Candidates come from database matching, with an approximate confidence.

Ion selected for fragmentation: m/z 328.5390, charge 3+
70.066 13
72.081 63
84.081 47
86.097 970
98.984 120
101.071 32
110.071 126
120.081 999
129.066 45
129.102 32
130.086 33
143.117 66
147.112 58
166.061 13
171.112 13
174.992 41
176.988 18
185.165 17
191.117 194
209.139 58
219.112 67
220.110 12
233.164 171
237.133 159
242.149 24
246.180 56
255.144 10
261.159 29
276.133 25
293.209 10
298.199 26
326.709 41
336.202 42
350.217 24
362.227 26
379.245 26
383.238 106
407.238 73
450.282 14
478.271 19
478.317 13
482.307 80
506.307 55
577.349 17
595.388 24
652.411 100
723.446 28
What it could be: {"LFAGLVHVK": "confident"}
Theoretical neutral mass: 982.5964 Da
Source protein: Lambda-crystallin homolog (CRYL1, Q9Y2S2)
Protein positions: 131-139
Taxon: Homo sapiens
Neutral mass: 982.595 Da
Residues the ladder does not order: L1-F2
Interpreted peaks:
immonium F 120.08
immonium L/I 86.10
int(FA-CO) 191.12
a2 233.16
int(VH) 237.13
immonium H 110.07
y3 383.24
y6 652.41
y4 482.31
int(GLVH) 407.24
int(FA) 219.11
int(GL-CO) 143.12
immonium V 72.08
int(VH-CO) 209.14
y1 147.11
y2 246.18
immonium K-NH3 84.08
int(AG) 129.07
int(VHV) 336.20
y6²⁺ 326.71
y1-NH3 130.09
y1-H2O 129.10
int(AG-CO) 101.07
b2 261.16
y7 723.45
y7²⁺ 362.23
y5²⁺ 298.20
int(FAG) 276.13
int(AGL) 242.15
y5 595.39
int(LVH) 350.22
int(GL) 171.11

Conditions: Material from Homo sapiens was analysed. Conditions of this sample: material: brain tissue, Brodmann area 39; extract: sarkosyl-insoluble fraction; clinical group: progressive supranuclear palsy. The digestion used trypsin. Which instrument and fragmentation? Q Exactive HF and HCD.